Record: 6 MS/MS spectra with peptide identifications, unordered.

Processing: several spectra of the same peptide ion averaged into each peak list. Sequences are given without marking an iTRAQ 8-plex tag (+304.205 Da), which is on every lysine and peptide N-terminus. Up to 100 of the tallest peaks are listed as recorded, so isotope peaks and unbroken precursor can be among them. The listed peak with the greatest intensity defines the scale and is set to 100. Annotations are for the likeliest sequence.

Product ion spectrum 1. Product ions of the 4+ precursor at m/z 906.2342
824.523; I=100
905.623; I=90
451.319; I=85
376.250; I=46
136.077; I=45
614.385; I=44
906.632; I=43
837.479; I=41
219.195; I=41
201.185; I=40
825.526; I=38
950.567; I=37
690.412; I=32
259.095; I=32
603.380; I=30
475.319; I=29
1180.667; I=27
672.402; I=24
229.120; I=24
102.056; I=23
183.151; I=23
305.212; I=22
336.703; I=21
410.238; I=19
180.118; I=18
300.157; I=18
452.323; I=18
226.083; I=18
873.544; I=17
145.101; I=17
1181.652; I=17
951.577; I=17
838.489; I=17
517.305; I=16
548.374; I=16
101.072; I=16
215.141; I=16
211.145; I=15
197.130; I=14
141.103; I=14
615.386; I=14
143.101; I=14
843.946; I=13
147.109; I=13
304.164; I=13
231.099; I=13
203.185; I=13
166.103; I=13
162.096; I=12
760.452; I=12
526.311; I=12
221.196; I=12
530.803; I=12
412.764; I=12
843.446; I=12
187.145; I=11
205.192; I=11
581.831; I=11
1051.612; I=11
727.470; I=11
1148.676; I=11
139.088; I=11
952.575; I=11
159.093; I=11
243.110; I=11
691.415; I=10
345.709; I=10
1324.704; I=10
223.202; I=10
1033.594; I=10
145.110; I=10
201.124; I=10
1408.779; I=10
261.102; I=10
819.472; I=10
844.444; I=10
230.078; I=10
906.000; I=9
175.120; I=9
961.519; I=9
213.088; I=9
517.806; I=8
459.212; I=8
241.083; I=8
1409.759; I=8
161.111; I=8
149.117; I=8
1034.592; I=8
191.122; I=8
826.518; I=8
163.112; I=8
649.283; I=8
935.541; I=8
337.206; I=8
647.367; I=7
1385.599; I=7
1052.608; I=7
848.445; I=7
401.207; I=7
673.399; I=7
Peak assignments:
451.319  y1
614.385  y2
727.470  y3
824.523  y4
412.764  y4(2+)
1324.704  y8
376.250  b1
475.319  b2
603.380  b3
690.412  b4
837.479  b5
950.567  b6
1051.612  b7
1180.667  b8
1408.779  b10
935.541  y5-17
672.402  b4-18
819.472  b5-18
1033.594  b7-18
300.157  LAD internal
401.207  TLAD internal
459.212  TELD internal
101.072  immonium Q
102.056  immonium E
136.077  immonium Y
305.212  whole tag
452.323  y1 isotope
615.386  y2 isotope
673.399  b4-18 isotope
691.415  b4 isotope
825.526  y4 isotope
826.518  y4 2nd isotope
838.489  b5 isotope
951.577  b6 isotope
952.575  b6 2nd isotope
1034.592  b7-18 isotope
1052.608  b7 isotope
1181.652  b8 isotope
1409.759  b10 isotope
Match: AVQSFLTELDNYTLADLVEENQPLYK
Confidence in the match: confident
Cleavages seen: 14 of 25

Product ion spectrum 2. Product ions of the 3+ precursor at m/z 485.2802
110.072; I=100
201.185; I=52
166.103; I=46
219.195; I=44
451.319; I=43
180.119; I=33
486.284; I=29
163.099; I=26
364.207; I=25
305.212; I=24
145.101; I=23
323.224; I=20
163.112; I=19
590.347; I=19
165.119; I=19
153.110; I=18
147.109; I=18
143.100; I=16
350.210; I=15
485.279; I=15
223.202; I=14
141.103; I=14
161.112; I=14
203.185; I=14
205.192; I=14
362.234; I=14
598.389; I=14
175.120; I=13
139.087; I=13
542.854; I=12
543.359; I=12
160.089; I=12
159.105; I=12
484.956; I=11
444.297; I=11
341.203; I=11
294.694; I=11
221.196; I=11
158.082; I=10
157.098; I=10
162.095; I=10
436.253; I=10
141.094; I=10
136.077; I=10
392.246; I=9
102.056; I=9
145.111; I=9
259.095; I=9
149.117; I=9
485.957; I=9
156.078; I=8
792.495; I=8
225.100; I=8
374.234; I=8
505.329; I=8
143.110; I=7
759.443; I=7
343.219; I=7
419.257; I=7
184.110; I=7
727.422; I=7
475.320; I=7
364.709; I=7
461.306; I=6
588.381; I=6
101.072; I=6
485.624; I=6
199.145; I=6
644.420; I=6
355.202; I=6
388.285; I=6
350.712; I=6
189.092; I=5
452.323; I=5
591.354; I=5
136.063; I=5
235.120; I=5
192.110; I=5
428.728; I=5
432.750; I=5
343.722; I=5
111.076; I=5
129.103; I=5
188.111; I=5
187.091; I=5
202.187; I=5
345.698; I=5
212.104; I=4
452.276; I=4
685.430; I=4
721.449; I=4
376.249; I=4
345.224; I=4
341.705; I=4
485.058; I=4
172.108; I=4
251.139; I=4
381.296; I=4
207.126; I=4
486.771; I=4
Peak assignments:
451.319  y1
598.389  y2
432.750  y4(2+)
362.234  b1
475.320  b2
590.347  b3
364.207  b4(2+)
428.728  b5(2+)
355.202  b4-18(2+)
485.279  p(3+)
727.422  p(2+)
102.056  immonium E
110.072  immonium H
305.212  whole tag
111.076  immonium H isotope
364.709  b4(2+) isotope
452.323  y1 isotope
591.354  b3 isotope
Match: GLN[+0.9840]HEFK
Confidence in the match: confident
Cleavages seen: 6 of 6

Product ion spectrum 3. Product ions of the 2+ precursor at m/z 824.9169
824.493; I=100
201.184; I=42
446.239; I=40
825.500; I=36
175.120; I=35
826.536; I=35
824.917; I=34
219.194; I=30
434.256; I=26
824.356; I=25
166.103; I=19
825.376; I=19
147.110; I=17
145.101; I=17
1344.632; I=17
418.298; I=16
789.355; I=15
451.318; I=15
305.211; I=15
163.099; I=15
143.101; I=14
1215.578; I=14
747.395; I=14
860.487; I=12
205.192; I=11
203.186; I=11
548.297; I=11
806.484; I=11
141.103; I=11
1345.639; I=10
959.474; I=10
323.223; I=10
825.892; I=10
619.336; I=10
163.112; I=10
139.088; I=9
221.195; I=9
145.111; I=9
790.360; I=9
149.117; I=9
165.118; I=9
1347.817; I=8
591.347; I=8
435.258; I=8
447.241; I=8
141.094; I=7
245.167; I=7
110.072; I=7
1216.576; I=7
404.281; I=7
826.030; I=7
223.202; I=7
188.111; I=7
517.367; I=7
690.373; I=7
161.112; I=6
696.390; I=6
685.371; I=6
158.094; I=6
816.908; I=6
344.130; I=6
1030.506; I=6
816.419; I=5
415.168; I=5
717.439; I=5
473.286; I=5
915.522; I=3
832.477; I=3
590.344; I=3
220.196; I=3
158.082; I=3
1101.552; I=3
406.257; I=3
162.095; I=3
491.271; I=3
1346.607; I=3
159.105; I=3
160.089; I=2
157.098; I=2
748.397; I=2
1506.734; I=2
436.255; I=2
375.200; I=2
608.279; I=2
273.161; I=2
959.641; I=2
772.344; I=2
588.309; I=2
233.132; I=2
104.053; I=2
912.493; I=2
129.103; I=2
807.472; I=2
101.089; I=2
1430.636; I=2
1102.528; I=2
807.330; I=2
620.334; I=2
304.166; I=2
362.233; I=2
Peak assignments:
175.120  y1
304.166  y2
375.200  y3
446.239  y4
789.355  y7
959.474  y9
1030.506  y10
1101.552  y11
1215.578  y12
608.279  y12(2+)
434.256  b1
548.297  b2
619.336  b3
690.373  b4
747.395  b5
860.487  b6
158.094  y1-17
772.344  y7-17
406.257  a1
591.347  a3
832.477  a6
816.419  p-17(2+)
824.917  p(2+)
344.130  PMD internal
415.168  PMDA internal
104.053  immonium M
305.211  whole tag
435.258  b1 isotope
436.255  b1 2nd isotope
447.241  y4 isotope
620.334  b3 isotope
748.397  b5 isotope
790.360  y7 isotope
816.908  p-17(2+) isotope
1216.576  y12 isotope
Match: ENAAGIPMDAAER
Confidence in the match: confident
Cleavages seen: 10 of 12

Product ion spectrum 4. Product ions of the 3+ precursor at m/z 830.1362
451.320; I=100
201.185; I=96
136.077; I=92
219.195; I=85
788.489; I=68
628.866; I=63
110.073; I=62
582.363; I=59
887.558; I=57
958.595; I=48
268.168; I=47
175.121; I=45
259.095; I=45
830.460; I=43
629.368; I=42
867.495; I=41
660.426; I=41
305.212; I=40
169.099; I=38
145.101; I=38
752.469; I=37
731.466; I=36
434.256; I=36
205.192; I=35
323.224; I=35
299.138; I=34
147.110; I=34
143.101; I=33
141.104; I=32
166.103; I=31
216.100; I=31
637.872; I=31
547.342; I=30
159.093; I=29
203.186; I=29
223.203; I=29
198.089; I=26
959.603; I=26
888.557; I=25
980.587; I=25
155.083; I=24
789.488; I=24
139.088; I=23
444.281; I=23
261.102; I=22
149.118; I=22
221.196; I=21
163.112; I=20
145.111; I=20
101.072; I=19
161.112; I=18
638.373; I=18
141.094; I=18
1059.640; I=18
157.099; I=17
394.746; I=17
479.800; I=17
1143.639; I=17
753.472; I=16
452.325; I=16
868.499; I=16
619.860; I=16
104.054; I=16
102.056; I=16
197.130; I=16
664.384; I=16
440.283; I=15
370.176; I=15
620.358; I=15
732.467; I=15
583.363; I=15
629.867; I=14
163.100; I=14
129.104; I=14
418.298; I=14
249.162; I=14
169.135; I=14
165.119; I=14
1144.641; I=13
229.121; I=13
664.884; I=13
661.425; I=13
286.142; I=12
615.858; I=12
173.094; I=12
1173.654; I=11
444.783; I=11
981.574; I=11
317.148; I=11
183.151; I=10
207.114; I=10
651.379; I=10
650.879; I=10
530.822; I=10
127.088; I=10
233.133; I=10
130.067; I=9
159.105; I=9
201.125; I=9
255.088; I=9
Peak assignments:
451.320  y1
582.363  y2
752.469  y4
867.495  y5
980.587  y6
1143.639  y7
434.256  b1
547.342  b2
660.426  b3
731.466  b4
788.489  b5
887.558  b6
958.595  b7
1059.640  b8
286.142  LDG internal
299.138  TNT-18 internal
317.148  TNT internal
102.056  immonium E
104.054  immonium M
136.077  immonium Y
305.212  whole tag
452.325  y1 isotope
583.363  y2 isotope
661.425  b3 isotope
732.467  b4 isotope
753.472  y4 isotope
789.488  b5 isotope
868.499  y5 isotope
888.557  b6 isotope
959.603  b7 isotope
981.574  y6 isotope
1144.641  y7 isotope
Match: ELLAGVATNTAYLDGLMK
Confidence in the match: confident
Cleavages seen: 14 of 17

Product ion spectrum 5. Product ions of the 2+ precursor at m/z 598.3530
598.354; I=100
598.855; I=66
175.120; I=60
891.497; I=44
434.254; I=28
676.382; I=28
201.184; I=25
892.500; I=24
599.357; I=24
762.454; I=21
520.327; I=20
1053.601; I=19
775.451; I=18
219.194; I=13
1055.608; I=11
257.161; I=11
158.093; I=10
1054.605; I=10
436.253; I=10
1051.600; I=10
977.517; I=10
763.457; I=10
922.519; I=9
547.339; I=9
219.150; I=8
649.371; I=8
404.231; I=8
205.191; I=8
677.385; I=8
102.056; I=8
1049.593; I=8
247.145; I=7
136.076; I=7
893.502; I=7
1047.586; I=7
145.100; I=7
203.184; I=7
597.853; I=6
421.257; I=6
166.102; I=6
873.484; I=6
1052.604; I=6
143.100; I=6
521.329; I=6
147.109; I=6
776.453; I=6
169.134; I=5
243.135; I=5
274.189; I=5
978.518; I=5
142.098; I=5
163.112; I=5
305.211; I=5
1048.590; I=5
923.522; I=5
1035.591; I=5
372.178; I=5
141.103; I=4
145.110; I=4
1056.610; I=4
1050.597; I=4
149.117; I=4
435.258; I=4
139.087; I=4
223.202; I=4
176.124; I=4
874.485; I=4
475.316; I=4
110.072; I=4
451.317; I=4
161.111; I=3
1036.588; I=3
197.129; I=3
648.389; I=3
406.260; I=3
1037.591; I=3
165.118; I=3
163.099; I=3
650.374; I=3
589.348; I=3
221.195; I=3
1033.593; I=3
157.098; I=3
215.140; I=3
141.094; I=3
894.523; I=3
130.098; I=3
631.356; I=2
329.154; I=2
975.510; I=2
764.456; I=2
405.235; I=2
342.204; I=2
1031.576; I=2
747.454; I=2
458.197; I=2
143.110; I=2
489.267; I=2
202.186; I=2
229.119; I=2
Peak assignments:
175.120  y1
274.189  y2
421.257  y3
520.327  y4
649.371  y5
762.454  y6
434.254  b1
547.339  b2
676.382  b3
775.451  b4
922.519  b5
158.093  y1-17
257.161  y2-17
404.231  y3-17
631.356  y5-18
406.260  a1
648.389  a3
747.454  a4
894.523  a5
589.348  p-18(2+)
598.354  p(2+)
215.140  LE-28 internal
219.150  VF-28 internal
229.119  EV internal
243.135  LE internal
247.145  VF internal
342.204  LEV internal
489.267  LEVF internal
102.056  immonium E
305.211  whole tag
176.124  y1 isotope
405.235  y3-17 isotope
435.258  b1 isotope
521.329  y4 isotope
598.855  p(2+) isotope
599.357  p(2+) 2nd isotope
650.374  y5 isotope
677.385  b3 isotope
763.457  y6 isotope
764.456  y6 2nd isotope
776.453  b4 isotope
923.522  b5 isotope
Match: ELEVFVR
Confidence in the match: confident
Cleavages seen: 6 of 6

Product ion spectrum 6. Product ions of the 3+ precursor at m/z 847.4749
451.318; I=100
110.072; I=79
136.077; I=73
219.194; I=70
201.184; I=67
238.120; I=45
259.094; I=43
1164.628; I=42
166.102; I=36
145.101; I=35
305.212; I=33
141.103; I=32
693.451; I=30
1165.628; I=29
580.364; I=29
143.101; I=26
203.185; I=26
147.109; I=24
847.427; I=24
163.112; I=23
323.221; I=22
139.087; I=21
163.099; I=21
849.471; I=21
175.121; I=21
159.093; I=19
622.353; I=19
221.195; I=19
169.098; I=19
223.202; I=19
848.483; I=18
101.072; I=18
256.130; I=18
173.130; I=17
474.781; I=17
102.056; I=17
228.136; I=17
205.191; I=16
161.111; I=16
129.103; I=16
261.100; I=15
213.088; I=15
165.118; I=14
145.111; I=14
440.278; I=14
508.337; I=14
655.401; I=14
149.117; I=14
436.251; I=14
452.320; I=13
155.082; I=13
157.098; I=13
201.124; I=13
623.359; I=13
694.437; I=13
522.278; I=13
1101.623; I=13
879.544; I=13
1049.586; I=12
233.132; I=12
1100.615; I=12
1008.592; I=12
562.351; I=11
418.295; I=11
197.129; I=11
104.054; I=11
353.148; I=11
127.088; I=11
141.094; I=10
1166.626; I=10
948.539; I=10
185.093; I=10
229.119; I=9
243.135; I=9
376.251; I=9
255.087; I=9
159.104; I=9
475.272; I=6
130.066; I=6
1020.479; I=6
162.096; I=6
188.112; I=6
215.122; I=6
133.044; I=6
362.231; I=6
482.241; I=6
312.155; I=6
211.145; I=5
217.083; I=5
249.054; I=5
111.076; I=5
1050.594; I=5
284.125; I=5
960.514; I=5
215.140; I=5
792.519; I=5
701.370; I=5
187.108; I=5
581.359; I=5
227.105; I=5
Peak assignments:
451.318  y1
580.364  y2
693.451  y3
792.519  y4
879.544  y5
440.278  y5(2+)
1008.592  y6
362.231  b1
622.353  b3
849.471  b5
948.539  b6
1049.586  b7
1164.628  b8
562.351  y2-18
1100.615  b8-64
102.056  immonium E
104.054  immonium M
305.212  whole tag
452.320  y1 isotope
581.359  y2 isotope
623.359  b3 isotope
1050.594  b7 isotope
1101.623  b8-64 isotope
1165.628  b8 isotope
1166.626  b8 2nd isotope
Match: GLM[+15.9949]LNVTDPASIESVLEK
Confidence in the match: confident
Cleavages seen: 12 of 17

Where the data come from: Organism of origin: Escherichia coli. Fragmentation was carried out by HCD.